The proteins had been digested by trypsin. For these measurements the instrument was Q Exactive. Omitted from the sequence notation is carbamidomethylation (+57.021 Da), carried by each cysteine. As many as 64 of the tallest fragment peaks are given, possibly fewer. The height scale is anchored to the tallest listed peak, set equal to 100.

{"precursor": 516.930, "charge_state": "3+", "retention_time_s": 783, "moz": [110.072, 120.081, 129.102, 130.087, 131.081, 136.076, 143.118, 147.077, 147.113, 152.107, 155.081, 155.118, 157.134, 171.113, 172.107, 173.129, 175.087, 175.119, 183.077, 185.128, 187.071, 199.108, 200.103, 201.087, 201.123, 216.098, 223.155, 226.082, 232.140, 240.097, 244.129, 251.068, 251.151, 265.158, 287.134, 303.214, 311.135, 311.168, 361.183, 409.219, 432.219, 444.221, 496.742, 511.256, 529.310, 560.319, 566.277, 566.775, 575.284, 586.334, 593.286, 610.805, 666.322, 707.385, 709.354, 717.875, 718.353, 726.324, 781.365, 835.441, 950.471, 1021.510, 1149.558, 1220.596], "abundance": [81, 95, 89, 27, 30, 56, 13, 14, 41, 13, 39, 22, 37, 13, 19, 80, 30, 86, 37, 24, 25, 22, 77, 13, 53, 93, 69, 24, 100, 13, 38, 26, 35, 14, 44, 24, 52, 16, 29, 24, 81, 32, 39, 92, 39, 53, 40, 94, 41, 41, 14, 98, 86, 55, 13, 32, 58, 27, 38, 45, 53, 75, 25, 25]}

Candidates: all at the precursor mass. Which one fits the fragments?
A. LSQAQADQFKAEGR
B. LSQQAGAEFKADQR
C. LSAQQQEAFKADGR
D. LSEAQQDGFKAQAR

Candidate A: LSQAQADQFKAEGR.

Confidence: 99%
Assignments: imm F = 120.08 | QA-CO internal = 172.11 | a2 = 173.13 | y1 = 175.12 | AE-H2O internal = 183.08 | AD internal = 187.07 | QA internal = 200.10 | AE internal = 201.09 | b2 = 201.12 | SQ internal = 216.10 | y2 = 232.14 | SQA internal = 287.13 | b3-H2O = 311.17 | y3 = 361.18 | y7-H2O(2+) = 409.22 | y4 = 432.22 | y9(2+) = 511.26 | y5 = 560.32 | y10-H2O(2+) = 566.28 | y10-NH3(2+) = 566.78 | y10(2+) = 575.28 | y11(2+) = 610.81 | y12-NH3(2+) = 666.32 | y6 = 707.39 | y13-H2O(2+) = 709.35 | y13(2+) = 718.35 | y7 = 835.44 | y8 = 950.47 | y9 = 1021.51 | y10 = 1149.56 | y11 = 1220.60